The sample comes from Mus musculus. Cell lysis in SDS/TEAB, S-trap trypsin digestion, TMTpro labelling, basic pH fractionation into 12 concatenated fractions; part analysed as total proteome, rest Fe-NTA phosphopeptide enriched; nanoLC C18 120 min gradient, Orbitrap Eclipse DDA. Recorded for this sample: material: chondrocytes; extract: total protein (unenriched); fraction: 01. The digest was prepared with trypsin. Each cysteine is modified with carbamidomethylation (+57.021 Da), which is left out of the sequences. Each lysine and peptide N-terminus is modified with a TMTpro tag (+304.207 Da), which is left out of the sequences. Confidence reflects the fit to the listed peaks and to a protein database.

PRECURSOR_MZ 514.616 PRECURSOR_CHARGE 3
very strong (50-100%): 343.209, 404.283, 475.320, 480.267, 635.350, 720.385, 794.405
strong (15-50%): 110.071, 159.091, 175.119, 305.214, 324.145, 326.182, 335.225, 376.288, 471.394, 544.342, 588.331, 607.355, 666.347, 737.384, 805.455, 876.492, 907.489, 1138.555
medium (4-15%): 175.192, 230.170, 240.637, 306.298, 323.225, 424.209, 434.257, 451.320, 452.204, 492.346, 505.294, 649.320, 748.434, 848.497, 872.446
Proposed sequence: VACIGAWHPAR
Chance of being right: 99%
Alternatives: n/a
Modifications: only the fixed ones
Elemental formula: C63[13C]7H109N19[15N]2O16S
Calculated monoisotopic mass: 1540.8257 Da
Intensity explained: 79%
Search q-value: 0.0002
Order taken from the database: P9-A10
Annotation: 110.071 = immonium H | 159.091 = immonium W | 175.119 = y1 | 240.637 = y4^2 | 305.214 = whole tag | 324.145 = int(WH) | 326.182 = y3-NH3 | 343.209 = y3 | 376.288 = a1 | 404.283 = b1 | 452.204 = int(GAWH) | 475.320 = b2 | 480.267 = y4 | 607.355 = a3 | 635.350 = b3 | 649.320 = y5-NH3 | 666.347 = y5 | 737.384 = y6 | 748.434 = b4 | 794.405 = y7 | 805.455 = b5 | 848.497 = a6 | 876.492 = b6 | 907.489 = y8 | 1138.555 = y10